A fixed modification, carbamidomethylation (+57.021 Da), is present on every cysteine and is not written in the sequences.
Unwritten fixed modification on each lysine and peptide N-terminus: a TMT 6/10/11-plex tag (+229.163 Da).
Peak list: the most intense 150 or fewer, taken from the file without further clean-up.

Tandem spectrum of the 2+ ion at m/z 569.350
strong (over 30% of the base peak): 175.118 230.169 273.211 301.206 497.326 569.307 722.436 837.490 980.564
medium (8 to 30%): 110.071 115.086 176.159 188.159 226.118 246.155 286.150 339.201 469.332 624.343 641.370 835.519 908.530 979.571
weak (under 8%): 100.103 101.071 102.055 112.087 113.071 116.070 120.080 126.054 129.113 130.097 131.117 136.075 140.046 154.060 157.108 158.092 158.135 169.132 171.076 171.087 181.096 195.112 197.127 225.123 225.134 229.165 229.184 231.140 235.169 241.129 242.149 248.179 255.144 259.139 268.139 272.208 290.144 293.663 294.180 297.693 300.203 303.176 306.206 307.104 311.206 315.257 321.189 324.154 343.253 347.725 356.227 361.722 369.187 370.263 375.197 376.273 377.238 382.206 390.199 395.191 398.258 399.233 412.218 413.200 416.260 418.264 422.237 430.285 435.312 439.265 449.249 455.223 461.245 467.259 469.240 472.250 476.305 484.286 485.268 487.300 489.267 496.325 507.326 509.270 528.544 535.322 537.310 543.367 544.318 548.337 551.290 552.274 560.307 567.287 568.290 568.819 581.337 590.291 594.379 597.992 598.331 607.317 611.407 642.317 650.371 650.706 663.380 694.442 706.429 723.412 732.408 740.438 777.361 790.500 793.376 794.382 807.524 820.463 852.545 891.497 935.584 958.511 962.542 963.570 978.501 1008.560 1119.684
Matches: {"APVPQIQR": "almost certain, 99%"}
Mods: only the fixed ones; Calculated monoisotopic mass: 1136.6869 Da; Bonds covered: 7 of 7; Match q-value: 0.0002; Protein: thioredoxin-disulfide reductase (NADPH) (NEMVEDRAFT_v1g188544, A7SDH7); Order not shown by the fragments: none
Explained peaks: y7 837.490, whole tag 230.169, b1 301.206, b3 497.326, y1 175.118, a1 273.211, b5 722.436, internal PQ 226.118, y5 641.370, y5-NH3 624.343, a3 469.332, internal PQI 339.201, y2-NH3 286.150, b6 835.519, y1-NH3 158.092, internal PV-CO 169.132, b2 398.258, immonium R-NH3 112.087, internal PQIQ 467.259, a5 694.442, immonium Q 101.071, internal QI 242.149, y5^2+ 321.189, y7-NH3 820.463, y3-NH3 399.233, a6 807.524, y2 303.176, internal PVPQ 422.237, b7 963.570, internal PV 197.127, y6 740.438, internal PVP 294.180, y3 416.260, internal PVPQI 535.322, y1-H2O 157.108, internal PVPQIQ 663.380, y4 544.318, a2 370.263, a7 935.584, immonium R 129.113, y6-NH3 723.412, b4 594.379

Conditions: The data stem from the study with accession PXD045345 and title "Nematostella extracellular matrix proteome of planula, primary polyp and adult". Species of origin: Nematostella vectensis. Conditions of this sample: material: decellularized mesoglea (extracellular matrix). Digestion of the proteins employed trypsin. The peptides were measured on Q Exactive.